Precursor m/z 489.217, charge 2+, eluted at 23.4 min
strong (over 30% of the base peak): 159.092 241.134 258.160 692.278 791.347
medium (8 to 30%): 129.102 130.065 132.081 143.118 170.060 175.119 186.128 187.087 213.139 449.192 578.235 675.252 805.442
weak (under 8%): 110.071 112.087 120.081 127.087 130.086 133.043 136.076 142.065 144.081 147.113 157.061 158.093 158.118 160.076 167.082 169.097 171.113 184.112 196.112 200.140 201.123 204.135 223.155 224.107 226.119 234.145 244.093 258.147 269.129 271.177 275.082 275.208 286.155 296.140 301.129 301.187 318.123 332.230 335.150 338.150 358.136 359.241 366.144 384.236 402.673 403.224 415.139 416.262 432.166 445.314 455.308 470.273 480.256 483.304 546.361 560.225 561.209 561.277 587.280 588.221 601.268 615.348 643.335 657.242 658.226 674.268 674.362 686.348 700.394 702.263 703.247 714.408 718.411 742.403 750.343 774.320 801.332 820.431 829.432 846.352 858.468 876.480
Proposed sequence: WVNENC(cam)R (prob. 0.99)
Molecular formula: C40H60N14O13S
Theoretical neutral mass: 976.4185 Da
Backbone bonds with an ion: 6 of 6
Source protein: Protein chibby homolog 2 (CBY2, Q8NA61)
Location: 135-141
Species: Homo sapiens
Assigned peaks: y1 (175.12); y2 (335.15); y3 (449.19); y4 (578.24); y5 (692.28); y6 (791.35); b2 (286.16); y1-NH3 (158.09); y2-NH3 (318.12); y3-NH3 (432.17); y4-H2O (560.23); y4-NH3 (561.21); y5-H2O (674.27); y5-NH3 (675.25); y6-NH3 (774.32); a2 (258.16); int(NE) (244.09); int(NC(cam)) (275.08); int(NEN) (358.14); immonium R-NH3 (112.09); immonium C(cam) (133.04); immonium W (159.09)

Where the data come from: Species sampled: Homo sapiens. Conditions of this sample: clinical group: histologically normal; time: adult; material: testis; extract: basic reversed-phase peptide fractionation; method: basic reversed-phase fractionation, LTQ Orbitrap Elite; fraction: 23. Peptides were produced with trypsin as the protease. The technique used to fragment the peptides was HCD.